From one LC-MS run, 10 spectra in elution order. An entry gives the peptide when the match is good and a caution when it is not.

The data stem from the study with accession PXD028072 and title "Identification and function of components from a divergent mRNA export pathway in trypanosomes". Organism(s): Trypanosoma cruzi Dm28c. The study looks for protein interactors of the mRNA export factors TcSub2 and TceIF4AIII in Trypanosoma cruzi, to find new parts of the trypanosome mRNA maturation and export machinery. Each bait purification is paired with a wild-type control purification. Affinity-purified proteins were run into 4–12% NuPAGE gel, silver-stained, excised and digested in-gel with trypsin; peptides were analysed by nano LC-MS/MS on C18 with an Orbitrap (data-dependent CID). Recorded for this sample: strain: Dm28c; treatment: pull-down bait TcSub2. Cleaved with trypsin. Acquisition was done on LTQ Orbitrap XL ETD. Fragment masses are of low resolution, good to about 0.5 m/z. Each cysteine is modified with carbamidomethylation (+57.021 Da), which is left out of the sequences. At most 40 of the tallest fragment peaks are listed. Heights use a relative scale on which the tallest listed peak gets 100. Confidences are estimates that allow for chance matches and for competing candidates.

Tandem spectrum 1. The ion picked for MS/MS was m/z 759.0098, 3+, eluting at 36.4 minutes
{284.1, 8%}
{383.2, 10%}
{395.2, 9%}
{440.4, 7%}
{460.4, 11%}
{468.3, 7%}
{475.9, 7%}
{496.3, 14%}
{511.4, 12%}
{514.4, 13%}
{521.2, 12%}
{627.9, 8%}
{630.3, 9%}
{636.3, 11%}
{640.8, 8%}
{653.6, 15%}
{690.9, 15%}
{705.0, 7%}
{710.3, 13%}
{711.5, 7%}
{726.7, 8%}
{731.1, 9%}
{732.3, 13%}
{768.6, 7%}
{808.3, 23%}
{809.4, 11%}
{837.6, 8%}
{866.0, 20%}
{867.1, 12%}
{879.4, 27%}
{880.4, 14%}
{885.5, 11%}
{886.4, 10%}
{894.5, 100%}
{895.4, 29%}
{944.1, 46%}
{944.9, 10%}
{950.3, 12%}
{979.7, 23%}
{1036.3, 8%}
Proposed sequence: FGLAVGGHN(deam)GNGGDAAAGDDSMRK [likely, 65%]; FGLAVGGHNGN(deam)GGDAAAGDDSMRK [unlikely, 25%]
These differ only in where the modification sits.
Observed mass: 2274.008 Da
Annotated peaks (top candidate):
{284.1, 8%} none
{383.2, 10%} none
{395.2, 9%} none
{440.4, 7%} y8++
{460.4, 11%} none
{468.3, 7%} none
{475.9, 7%} y9++
{496.3, 14%} none
{511.4, 12%} y10++
{514.4, 13%} none
{521.2, 12%} y4
{627.9, 8%} b14++
{630.3, 9%} none
{636.3, 11%} y5
{640.8, 8%} none
{653.6, 15%} y21+++
{690.9, 15%} none
{705.0, 7%} none
{710.3, 13%} b23+++ or y23+++
{711.5, 7%} none
{726.7, 8%} none
{731.1, 9%} none
{732.3, 13%} none
{768.6, 7%} y16++
{808.3, 23%} y7
{809.4, 11%} y7 M+1
{837.6, 8%} y17++
{866.0, 20%} y18++
{867.1, 12%} none
{879.4, 27%} y8
{880.4, 14%} y8 M+1
{885.5, 11%} none
{886.4, 10%} none
{894.5, 100%} y19++
{895.4, 29%} none
{944.1, 46%} y20++
{944.9, 10%} none
{950.3, 12%} y9
{979.7, 23%} y21++
{1036.3, 8%} y22++

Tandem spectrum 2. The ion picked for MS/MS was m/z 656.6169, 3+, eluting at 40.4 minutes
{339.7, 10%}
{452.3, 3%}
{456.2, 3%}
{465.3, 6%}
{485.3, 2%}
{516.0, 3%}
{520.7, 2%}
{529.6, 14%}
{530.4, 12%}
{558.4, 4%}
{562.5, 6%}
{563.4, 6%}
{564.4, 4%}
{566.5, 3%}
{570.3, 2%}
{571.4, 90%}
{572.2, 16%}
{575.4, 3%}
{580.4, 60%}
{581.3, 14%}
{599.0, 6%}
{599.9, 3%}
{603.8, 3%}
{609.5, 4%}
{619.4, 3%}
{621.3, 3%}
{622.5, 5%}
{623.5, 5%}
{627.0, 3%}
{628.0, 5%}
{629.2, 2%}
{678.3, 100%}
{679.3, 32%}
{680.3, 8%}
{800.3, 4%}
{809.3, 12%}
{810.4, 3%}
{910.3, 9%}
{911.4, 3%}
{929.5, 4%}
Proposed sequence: (fo)-HRYPSMEETMPENYR [likely, 65%]; HRYPS(fo)MEETMPENYR [unlikely, 20%]
These differ only in where the modification sits.
Observed mass: 1966.829 Da
Annotated peaks (top candidate):
{339.7, 10%} y5++
{452.3, 3%} y3
{456.2, 3%} none
{465.3, 6%} b7++
{485.3, 2%} none
{516.0, 3%} none
{520.7, 2%} none
{529.6, 14%} b8++
{530.4, 12%} none
{558.4, 4%} none
{562.5, 6%} none
{563.4, 6%} none
{564.4, 4%} none
{566.5, 3%} none
{570.3, 2%} none
{571.4, 90%} b9-H2O++
{572.2, 16%} none
{575.4, 3%} none
{580.4, 60%} b9++
{581.3, 14%} none
{599.0, 6%} none
{599.9, 3%} none
{603.8, 3%} none
{609.5, 4%} none
{619.4, 3%} none
{621.3, 3%} none
{622.5, 5%} none
{623.5, 5%} none
{627.0, 3%} none
{628.0, 5%} none
{629.2, 2%} none
{678.3, 100%} y5
{679.3, 32%} y5 M+1
{680.3, 8%} none
{800.3, 4%} b6
{809.3, 12%} y6
{810.4, 3%} y6 M+1
{910.3, 9%} y7
{911.4, 3%} none
{929.5, 4%} b7

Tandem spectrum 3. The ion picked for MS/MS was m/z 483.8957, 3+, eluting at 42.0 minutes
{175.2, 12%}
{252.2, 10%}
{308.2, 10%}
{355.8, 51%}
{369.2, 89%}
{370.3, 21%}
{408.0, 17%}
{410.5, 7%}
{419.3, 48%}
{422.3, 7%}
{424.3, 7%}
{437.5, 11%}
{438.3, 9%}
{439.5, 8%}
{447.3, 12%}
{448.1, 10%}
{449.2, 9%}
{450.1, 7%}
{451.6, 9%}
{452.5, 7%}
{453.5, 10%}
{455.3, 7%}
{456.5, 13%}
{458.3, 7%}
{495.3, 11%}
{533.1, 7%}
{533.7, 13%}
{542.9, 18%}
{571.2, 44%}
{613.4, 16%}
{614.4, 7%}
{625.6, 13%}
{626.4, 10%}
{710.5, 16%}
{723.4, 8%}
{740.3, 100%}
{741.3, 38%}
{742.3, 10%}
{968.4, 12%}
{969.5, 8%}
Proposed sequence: S(fo)LHEMNPMLGHR [possible, 40%]; (fo)-SLHEMNPMLGHR [unlikely, 30%]
These differ only in where the modification sits.
Observed mass: 1448.665 Da
Annotated peaks (top candidate):
{175.2, 12%} y1
{252.2, 10%} none
{308.2, 10%} none
{355.8, 51%} y6++
{369.2, 89%} y3
{370.3, 21%} y3 M+1
{408.0, 17%} y10+++
{410.5, 7%} none
{419.3, 48%} b7++
{422.3, 7%} none
{424.3, 7%} none
{437.5, 11%} none
{438.3, 9%} none
{439.5, 8%} none
{447.3, 12%} none
{448.1, 10%} none
{449.2, 9%} none
{450.1, 7%} none
{451.6, 9%} none
{452.5, 7%} none
{453.5, 10%} none
{455.3, 7%} none
{456.5, 13%} none
{458.3, 7%} none
{495.3, 11%} b4
{533.1, 7%} none
{533.7, 13%} y9-H2O++
{542.9, 18%} y9++
{571.2, 44%} none
{613.4, 16%} y5
{614.4, 7%} y5 M+1
{625.6, 13%} none
{626.4, 10%} none
{710.5, 16%} y6
{723.4, 8%} b6-NH3
{740.3, 100%} b6
{741.3, 38%} b6 M+1
{742.3, 10%} none
{968.4, 12%} b8
{969.5, 8%} b8 M+1

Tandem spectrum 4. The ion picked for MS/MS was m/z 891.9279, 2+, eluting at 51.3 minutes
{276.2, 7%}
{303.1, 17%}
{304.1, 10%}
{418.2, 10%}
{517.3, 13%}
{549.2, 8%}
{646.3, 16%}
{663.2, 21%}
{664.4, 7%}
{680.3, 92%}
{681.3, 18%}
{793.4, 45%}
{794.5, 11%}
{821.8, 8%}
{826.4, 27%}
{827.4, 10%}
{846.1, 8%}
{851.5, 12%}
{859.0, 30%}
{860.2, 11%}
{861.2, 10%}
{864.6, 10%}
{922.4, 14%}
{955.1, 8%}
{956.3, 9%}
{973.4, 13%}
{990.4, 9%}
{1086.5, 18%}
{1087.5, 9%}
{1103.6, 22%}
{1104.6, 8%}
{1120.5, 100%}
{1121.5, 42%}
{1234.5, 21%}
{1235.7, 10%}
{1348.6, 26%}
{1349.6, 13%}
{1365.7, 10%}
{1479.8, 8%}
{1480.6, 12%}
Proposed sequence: K(fo)FMNNPTEIYVDQR [possible, 55%]; (fo)-KFMNNPTEIYVDQR [unlikely, 35%]
These differ only in where the modification sits.
Observed mass: 1781.841 Da
Annotated peaks (top candidate):
{276.2, 7%} a2
{303.1, 17%} y2
{304.1, 10%} b2
{418.2, 10%} y3 or b3-NH3
{517.3, 13%} y4
{549.2, 8%} b4
{646.3, 16%} b5-NH3
{663.2, 21%} b5
{664.4, 7%} b5 M+1
{680.3, 92%} y5
{681.3, 18%} y5 M+1
{793.4, 45%} y6
{794.5, 11%} y6 M+1
{821.8, 8%} none
{826.4, 27%} none
{827.4, 10%} none
{846.1, 8%} none
{851.5, 12%} none
{859.0, 30%} none
{860.2, 11%} none
{861.2, 10%} none
{864.6, 10%} none
{922.4, 14%} y7
{955.1, 8%} none
{956.3, 9%} none
{973.4, 13%} b8-NH3
{990.4, 9%} b8
{1086.5, 18%} b9-NH3
{1087.5, 9%} b9-NH3 M+1
{1103.6, 22%} b9 or y9-NH3
{1104.6, 8%} none
{1120.5, 100%} y9
{1121.5, 42%} y9 M+1
{1234.5, 21%} y10
{1235.7, 10%} y10 M+1
{1348.6, 26%} y11
{1349.6, 13%} y11 M+1
{1365.7, 10%} b11
{1479.8, 8%} y12
{1480.6, 12%} b12

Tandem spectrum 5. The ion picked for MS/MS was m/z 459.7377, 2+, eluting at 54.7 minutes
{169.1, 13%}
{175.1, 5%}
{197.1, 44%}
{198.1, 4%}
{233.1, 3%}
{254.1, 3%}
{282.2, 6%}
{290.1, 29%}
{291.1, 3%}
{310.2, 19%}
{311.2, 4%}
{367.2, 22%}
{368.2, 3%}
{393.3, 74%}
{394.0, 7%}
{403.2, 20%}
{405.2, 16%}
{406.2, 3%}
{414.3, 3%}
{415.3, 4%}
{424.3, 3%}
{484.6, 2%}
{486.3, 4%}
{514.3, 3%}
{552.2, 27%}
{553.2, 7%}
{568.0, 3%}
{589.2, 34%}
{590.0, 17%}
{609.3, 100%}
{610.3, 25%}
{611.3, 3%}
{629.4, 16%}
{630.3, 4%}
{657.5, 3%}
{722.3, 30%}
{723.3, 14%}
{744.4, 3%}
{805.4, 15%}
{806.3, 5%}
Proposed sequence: unassigned
Observed mass: 917.461 Da

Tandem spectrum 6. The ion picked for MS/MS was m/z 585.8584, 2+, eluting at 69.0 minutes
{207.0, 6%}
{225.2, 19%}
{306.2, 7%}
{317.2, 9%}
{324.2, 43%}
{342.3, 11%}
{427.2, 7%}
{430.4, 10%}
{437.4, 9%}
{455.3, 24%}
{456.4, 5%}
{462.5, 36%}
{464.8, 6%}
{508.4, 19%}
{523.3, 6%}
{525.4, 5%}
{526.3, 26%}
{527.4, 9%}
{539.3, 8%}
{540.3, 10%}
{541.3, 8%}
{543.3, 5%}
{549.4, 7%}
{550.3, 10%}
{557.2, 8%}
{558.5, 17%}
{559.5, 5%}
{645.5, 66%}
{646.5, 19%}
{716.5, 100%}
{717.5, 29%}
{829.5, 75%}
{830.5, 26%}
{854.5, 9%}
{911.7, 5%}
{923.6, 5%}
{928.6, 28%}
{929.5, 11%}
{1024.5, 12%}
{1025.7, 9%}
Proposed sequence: (ac)-LSVLASQLGIK [likely, 75%]
Observed mass: 1169.702 Da
Annotated peaks:
{207.0, 6%} none
{225.2, 19%} b2-H2O
{306.2, 7%} none
{317.2, 9%} y3
{324.2, 43%} b3-H2O
{342.3, 11%} b3
{427.2, 7%} a4
{430.4, 10%} y4
{437.4, 9%} b4-H2O
{455.3, 24%} b4
{456.4, 5%} b4 M+1
{462.5, 36%} none
{464.8, 6%} y9++
{508.4, 19%} y10++ or b5-H2O
{523.3, 6%} none
{525.4, 5%} none
{526.3, 26%} b5
{527.4, 9%} b5 M+1
{539.3, 8%} none
{540.3, 10%} none
{541.3, 8%} none
{543.3, 5%} none
{549.4, 7%} none
{550.3, 10%} none
{557.2, 8%} none
{558.5, 17%} y5
{559.5, 5%} y5 M+1
{645.5, 66%} y6
{646.5, 19%} y6 M+1
{716.5, 100%} y7
{717.5, 29%} y7 M+1
{829.5, 75%} y8
{830.5, 26%} y8 M+1
{854.5, 9%} b8
{911.7, 5%} none
{923.6, 5%} none
{928.6, 28%} y9
{929.5, 11%} y9 M+1
{1024.5, 12%} b10
{1025.7, 9%} b10 M+1

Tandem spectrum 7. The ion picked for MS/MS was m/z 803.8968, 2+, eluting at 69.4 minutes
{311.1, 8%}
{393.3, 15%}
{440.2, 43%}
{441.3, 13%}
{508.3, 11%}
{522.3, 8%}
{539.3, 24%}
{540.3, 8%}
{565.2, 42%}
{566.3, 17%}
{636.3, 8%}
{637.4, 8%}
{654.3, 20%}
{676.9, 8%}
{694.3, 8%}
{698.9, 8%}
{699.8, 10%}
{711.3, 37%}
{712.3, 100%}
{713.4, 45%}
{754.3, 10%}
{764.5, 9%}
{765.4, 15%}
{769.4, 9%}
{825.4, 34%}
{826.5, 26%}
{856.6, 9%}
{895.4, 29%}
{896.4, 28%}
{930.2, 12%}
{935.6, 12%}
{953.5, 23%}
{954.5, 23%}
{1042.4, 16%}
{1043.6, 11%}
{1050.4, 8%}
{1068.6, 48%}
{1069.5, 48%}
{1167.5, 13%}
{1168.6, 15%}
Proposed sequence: (+26)-LGNEVDGAIFGDAFR [probable, 85%]
PTMs: an acetaldehyde adduct on the N-terminus
Calculated mass: 1605.7787 Da
Mass error: +0.2 ppm
Cleavages seen: 10 of 14
Observed mass: 1605.779 Da
Annotated peaks:
{311.1, 8%} b3
{393.3, 15%} y3
{440.2, 43%} b4
{441.3, 13%} b4 M+1
{508.3, 11%} y4
{522.3, 8%} b5-NH3
{539.3, 24%} b5
{540.3, 8%} b5 M+1
{565.2, 42%} y5
{566.3, 17%} y5 M+1
{636.3, 8%} b6-H2O
{637.4, 8%} b6-NH3
{654.3, 20%} b6
{676.9, 8%} none
{694.3, 8%} b7-NH3 or y6-H2O
{698.9, 8%} none
{699.8, 10%} none
{711.3, 37%} b7
{712.3, 100%} y6
{713.4, 45%} y6 M+1
{754.3, 10%} none
{764.5, 9%} none
{765.4, 15%} b8-NH3
{769.4, 9%} none
{825.4, 34%} y7
{826.5, 26%} none
{856.6, 9%} none
{895.4, 29%} b9
{896.4, 28%} y8
{930.2, 12%} none
{935.6, 12%} none
{953.5, 23%} y9
{954.5, 23%} none
{1042.4, 16%} b10
{1043.6, 11%} none
{1050.4, 8%} y10-H2O
{1068.6, 48%} y10
{1069.5, 48%} none
{1167.5, 13%} y11
{1168.6, 15%} none

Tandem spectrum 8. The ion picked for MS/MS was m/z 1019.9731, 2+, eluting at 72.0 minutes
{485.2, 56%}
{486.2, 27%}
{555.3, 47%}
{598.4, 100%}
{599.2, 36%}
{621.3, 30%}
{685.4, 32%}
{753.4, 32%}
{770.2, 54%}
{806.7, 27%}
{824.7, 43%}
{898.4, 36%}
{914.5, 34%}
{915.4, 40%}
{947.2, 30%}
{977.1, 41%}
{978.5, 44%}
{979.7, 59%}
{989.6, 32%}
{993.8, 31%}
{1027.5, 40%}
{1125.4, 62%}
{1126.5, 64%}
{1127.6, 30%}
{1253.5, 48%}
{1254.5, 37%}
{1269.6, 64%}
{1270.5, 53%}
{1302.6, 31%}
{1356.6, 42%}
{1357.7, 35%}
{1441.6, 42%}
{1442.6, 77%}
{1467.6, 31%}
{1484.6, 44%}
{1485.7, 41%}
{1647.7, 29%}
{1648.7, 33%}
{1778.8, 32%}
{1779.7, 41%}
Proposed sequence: (+26)-ELTDISTQLNQSQYMNQ [probable, 85%]
PTMs: an acetaldehyde adduct on the N-terminus
Calculated mass: 2037.9313 Da
Mass error: +0.2 ppm
Cleavages seen: 12 of 16
Observed mass: 2037.932 Da
Annotated peaks:
{485.2, 56%} b4
{486.2, 27%} none
{555.3, 47%} y4
{598.4, 100%} b5
{599.2, 36%} b5 M+1
{621.3, 30%} none
{685.4, 32%} b6
{753.4, 32%} none
{770.2, 54%} y6
{806.7, 27%} none
{824.7, 43%} none
{898.4, 36%} y7
{914.5, 34%} b8
{915.4, 40%} none
{947.2, 30%} none
{977.1, 41%} none
{978.5, 44%} none
{979.7, 59%} none
{989.6, 32%} none
{993.8, 31%} none
{1027.5, 40%} b9
{1125.4, 62%} y9
{1126.5, 64%} none
{1127.6, 30%} none
{1253.5, 48%} y10
{1254.5, 37%} y10 M+1
{1269.6, 64%} b11
{1270.5, 53%} b11 M+1
{1302.6, 31%} none
{1356.6, 42%} b12
{1357.7, 35%} b12 M+1
{1441.6, 42%} y12
{1442.6, 77%} none
{1467.6, 31%} none
{1484.6, 44%} b13
{1485.7, 41%} b13 M+1
{1647.7, 29%} b14
{1648.7, 33%} b14 M+1
{1778.8, 32%} b15
{1779.7, 41%} b15 M+1

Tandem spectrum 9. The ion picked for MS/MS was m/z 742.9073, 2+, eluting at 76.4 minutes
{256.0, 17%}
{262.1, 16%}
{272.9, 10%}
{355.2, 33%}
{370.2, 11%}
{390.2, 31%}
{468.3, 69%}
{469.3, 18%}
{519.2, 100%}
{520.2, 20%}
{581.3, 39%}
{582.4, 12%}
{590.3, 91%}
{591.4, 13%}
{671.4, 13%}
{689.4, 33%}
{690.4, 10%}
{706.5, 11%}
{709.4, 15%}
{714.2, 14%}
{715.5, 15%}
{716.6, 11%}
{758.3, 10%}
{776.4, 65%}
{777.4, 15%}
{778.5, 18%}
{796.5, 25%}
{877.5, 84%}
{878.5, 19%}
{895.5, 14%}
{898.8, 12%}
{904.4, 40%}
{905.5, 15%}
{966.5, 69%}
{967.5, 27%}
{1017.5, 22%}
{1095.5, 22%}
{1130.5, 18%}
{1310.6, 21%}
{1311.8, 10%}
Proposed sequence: (fo)-AVGVILQSVAEQSR [probable, 90%]
PTMs: formylation on the N-terminus
Elemental formula: C63H109N19O22
Calculated mass: 1483.7995 Da
Mass error: +0.4 ppm
Cleavages seen: 11 of 13
Observed mass: 1483.800 Da
Annotated peaks:
{256.0, 17%} b3
{262.1, 16%} y2
{272.9, 10%} none
{355.2, 33%} b4
{370.2, 11%} none
{390.2, 31%} y3
{468.3, 69%} b5
{469.3, 18%} b5 M+1
{519.2, 100%} y4
{520.2, 20%} y4 M+1
{581.3, 39%} b6
{582.4, 12%} b6 M+1
{590.3, 91%} y5
{591.4, 13%} y5 M+1
{671.4, 13%} y6-H2O
{689.4, 33%} y6
{690.4, 10%} y6 M+1
{706.5, 11%} none
{709.4, 15%} b7
{714.2, 14%} none
{715.5, 15%} none
{716.6, 11%} none
{758.3, 10%} y7-H2O
{776.4, 65%} y7
{777.4, 15%} y7 M+1
{778.5, 18%} b8-H2O
{796.5, 25%} b8
{877.5, 84%} b9-H2O
{878.5, 19%} b9-H2O M+1
{895.5, 14%} b9
{898.8, 12%} none
{904.4, 40%} y8
{905.5, 15%} y8 M+1
{966.5, 69%} b10
{967.5, 27%} b10 M+1
{1017.5, 22%} y9
{1095.5, 22%} b11
{1130.5, 18%} y10
{1310.6, 21%} b13
{1311.8, 10%} b13 M+1

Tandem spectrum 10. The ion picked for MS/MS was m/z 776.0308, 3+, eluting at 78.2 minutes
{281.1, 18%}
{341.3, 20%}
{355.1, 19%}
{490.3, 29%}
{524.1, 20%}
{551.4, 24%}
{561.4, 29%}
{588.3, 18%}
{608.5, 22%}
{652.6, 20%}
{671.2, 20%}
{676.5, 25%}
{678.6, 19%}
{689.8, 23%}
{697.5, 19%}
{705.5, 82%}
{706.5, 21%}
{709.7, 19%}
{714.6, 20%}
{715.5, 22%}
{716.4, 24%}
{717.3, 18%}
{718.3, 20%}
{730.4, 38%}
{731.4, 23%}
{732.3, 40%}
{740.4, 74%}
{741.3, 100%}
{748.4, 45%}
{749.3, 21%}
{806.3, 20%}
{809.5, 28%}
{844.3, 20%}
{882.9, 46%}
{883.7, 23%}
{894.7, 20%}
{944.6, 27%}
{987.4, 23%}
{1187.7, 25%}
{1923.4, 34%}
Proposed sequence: EGADVLMQVMLDEEGFAESVR via the M+1 peak [probable, 90%]
PTMs: none
Elemental formula: C98H157N25O36S2
Calculated mass: 2324.0664 Da
Cleavages seen: 6 of 20
Observed mass: 2325.071 Da (M+1 peak)
Annotated peaks:
{281.1, 18%} y5++
{341.3, 20%} none
{355.1, 19%} b4-H2O or y6++
{490.3, 29%} y4
{524.1, 20%} none
{551.4, 24%} none
{561.4, 29%} y5
{588.3, 18%} none
{608.5, 22%} none
{652.6, 20%} none
{671.2, 20%} none
{676.5, 25%} none
{678.6, 19%} none
{689.8, 23%} none
{697.5, 19%} none
{705.5, 82%} none
{706.5, 21%} none
{709.7, 19%} none
{714.6, 20%} none
{715.5, 22%} none
{716.4, 24%} b7 or b13++
{717.3, 18%} none
{718.3, 20%} none
{730.4, 38%} none
{731.4, 23%} none
{732.3, 40%} y13-H2O++
{740.4, 74%} none
{741.3, 100%} y13++
{748.4, 45%} y7-NH3
{749.3, 21%} y7-NH3 M+1
{806.3, 20%} none
{809.5, 28%} b15++
{844.3, 20%} b8
{882.9, 46%} b16++
{883.7, 23%} none
{894.7, 20%} y8
{944.6, 27%} none
{987.4, 23%} none
{1187.7, 25%} b11
{1923.4, 34%} none